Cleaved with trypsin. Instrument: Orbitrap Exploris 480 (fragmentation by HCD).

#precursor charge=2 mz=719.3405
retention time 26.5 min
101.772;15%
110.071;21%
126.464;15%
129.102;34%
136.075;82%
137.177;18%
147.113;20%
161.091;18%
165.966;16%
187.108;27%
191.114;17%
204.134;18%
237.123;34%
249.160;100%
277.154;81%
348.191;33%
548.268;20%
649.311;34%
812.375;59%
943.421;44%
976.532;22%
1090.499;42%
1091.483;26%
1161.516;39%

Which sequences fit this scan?
LYAFMYTTQDGK
Reliability: 0.99

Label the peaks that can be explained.
147.113: y1
204.134: y2
548.268: y5
649.311: y6
812.375: y7
943.421: y8
1090.499: y9
1161.516: y10
277.154: b2
348.191: b3
129.102: y1-18
187.108: y2-17
249.160: a2
136.075: Imm-Y

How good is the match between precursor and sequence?
Theory gives m/z 719.3396; the error is then +1.3 ppm.

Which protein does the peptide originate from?
Flavodoxin family protein (CPZ25_007540, A0A4P9C923), residues 104 to 115.